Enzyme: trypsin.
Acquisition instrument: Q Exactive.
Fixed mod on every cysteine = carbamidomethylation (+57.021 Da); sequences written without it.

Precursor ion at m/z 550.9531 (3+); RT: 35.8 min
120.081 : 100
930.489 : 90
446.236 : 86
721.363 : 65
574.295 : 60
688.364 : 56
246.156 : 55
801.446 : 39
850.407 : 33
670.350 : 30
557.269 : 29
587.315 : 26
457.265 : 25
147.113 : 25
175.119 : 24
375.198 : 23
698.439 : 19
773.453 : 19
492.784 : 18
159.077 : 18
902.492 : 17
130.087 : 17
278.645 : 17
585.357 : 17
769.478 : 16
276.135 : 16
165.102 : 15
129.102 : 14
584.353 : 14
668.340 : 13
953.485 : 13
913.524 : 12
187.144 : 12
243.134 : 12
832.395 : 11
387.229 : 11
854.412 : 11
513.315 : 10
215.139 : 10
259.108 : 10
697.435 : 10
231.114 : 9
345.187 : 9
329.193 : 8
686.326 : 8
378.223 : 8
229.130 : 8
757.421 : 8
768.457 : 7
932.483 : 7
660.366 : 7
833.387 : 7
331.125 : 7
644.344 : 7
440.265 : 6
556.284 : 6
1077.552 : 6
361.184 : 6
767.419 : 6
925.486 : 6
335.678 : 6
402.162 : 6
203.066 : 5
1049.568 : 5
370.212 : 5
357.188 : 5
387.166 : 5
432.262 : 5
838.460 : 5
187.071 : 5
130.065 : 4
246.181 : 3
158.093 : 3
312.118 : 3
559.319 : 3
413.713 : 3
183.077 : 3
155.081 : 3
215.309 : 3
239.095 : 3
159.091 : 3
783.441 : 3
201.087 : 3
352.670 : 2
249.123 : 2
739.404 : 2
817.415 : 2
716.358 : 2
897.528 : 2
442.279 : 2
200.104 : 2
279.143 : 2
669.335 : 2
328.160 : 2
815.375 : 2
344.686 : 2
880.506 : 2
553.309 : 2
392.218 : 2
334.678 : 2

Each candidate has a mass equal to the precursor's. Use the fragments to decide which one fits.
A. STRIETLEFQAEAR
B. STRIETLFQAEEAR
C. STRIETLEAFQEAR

A
Ion matches (b and y): 15 for A, 9 for B and 12 for C.

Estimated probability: 99%
Fragment annotation:
mz,ion
120.08,Imm-F
930.49,b8+
446.24,y4+
721.36,y6+
574.30,y5+
688.36,b6+
246.16,y2+
801.45,b7+
850.41,y7+
670.35,b6-H2O+
557.27,y5-NH3+
587.32,b5+
457.27,internal IETL
175.12,y1+
375.20,y3+
773.45,a7+
902.49,a8+
278.65,y5-H2O++
276.14,internal FQ
187.14,internal TL-CO
243.13,internal IE
832.40,y7-H2O+
215.14,internal TL
345.19,b3+
229.13,y2-NH3+
660.37,a6+
440.27,b4-H2O+
556.28,y5-H2O+
1077.55,b9+
361.18,y6++
335.68,b6-H2O++
1049.57,a9+
357.19,y3-H2O+
158.09,y1-NH3+
559.32,a5+
183.08,internal AE-H2O
783.44,b7-H2O+
201.09,internal AE
352.67,y6-NH3++
200.10,internal QA
328.16,b3-NH3+
344.69,b6++
392.22,b7-H2O++